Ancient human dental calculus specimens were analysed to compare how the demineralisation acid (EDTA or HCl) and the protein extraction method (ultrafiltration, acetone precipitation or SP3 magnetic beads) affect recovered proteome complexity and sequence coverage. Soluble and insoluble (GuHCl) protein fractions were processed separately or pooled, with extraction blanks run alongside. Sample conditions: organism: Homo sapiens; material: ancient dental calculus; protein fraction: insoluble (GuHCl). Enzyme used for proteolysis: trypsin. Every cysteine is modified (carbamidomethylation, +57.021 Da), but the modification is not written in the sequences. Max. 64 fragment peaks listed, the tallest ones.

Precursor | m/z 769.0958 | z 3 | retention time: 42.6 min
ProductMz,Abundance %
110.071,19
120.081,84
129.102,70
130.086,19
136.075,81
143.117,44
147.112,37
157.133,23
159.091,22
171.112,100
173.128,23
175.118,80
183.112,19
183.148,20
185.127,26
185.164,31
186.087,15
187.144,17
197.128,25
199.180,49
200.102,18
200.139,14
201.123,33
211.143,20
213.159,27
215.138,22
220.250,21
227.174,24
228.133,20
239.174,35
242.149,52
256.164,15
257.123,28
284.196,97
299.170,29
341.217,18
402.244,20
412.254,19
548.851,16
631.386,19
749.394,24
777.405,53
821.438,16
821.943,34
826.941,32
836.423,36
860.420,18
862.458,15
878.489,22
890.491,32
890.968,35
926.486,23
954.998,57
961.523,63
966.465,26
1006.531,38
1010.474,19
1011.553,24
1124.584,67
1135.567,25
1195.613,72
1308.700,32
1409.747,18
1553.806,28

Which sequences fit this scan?
VAIIGAGAVGSTLAYACVTKGVAR
How sure: secure

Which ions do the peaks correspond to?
{"175.118": "y1", "402.244": "y4", "631.386": "y6", "890.491": "y8", "961.523": "y9", "1124.584": "y10", "1195.613": "y11", "1308.700": "y12", "1409.747": "y13", "1553.806": "y15", "777.405": "y15²⁺", "826.941": "y16²⁺", "862.458": "y17²⁺", "890.968": "y18²⁺", "926.486": "y19²⁺", "954.998": "y20²⁺", "171.112": "b2", "284.196": "b3", "143.117": "a2", "157.133": "int. AI-CO", "173.128": "int. VT-CO", "183.112": "int. VT-H2O", "185.127": "int. AI", "186.087": "int. GAG", "187.144": "int. TL-CO", "197.128": "int. TL-H2O", "199.180": "int. II-CO", "200.102": "int. AGA", "201.123": "int. VT", "215.138": "int. TL", "227.174": "int. II", "228.133": "int. GAV", "242.149": "int. IGA", "257.123": "int. GAGA", "299.170": "int. IGAG", "136.075": "immonium Y"}

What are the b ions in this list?
b2 and b3.